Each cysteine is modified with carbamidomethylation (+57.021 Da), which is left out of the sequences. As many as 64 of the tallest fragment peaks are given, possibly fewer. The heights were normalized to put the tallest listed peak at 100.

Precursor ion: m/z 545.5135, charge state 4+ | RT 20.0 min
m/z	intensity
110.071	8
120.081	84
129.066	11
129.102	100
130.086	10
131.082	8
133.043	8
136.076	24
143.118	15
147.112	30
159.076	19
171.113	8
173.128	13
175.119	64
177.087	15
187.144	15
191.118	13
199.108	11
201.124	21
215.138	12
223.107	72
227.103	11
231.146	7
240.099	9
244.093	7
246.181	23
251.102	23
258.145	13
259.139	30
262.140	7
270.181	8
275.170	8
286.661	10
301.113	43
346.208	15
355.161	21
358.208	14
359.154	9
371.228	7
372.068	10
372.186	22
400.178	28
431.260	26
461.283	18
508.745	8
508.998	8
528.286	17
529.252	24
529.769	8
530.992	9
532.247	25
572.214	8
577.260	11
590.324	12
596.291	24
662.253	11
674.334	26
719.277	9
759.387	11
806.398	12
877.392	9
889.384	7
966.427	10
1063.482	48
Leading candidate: FPEQCGIGVKPCSEEGTKR
Estimated confidence: 99%
Modified residues: only the fixed ones
Molecular formula: C91H147N27O31S2
Calculated monoisotopic mass: 2178.0198 Da
Precursor error: +2.3 ppm
Explained intensity: 36%
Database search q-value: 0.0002
Neutral mass: 2178.025 Da
Residues the ladder does not order: P2-C5, S13-E14, G16-K18
Explained peaks: 120.081 is immonium F | 133.043 is immonium C(cam) | 175.119 is y1 | 231.146 is y4(2+) | 270.181 is internal IGV | 286.661 is y5-H2O(2+) | 355.161 is y9(3+) | 461.283 is y4 | 508.745 is y18(4+) | 508.998 is y18(4+) iso1 | 532.247 is y9(2+) | 572.214 is internal PEQCG | 590.324 is y5 | 596.291 is y10(2+) | 662.253 is b5 | 674.334 is y12(2+) | 719.277 is b6 | 759.387 is y14(2+) | 806.398 is y7 | 889.384 is b8 | 966.427 is y8 | 1063.482 is y9

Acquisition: The protease used was trypsin. Mass spectrometer: Q Exactive. Fragmentation method: HCD.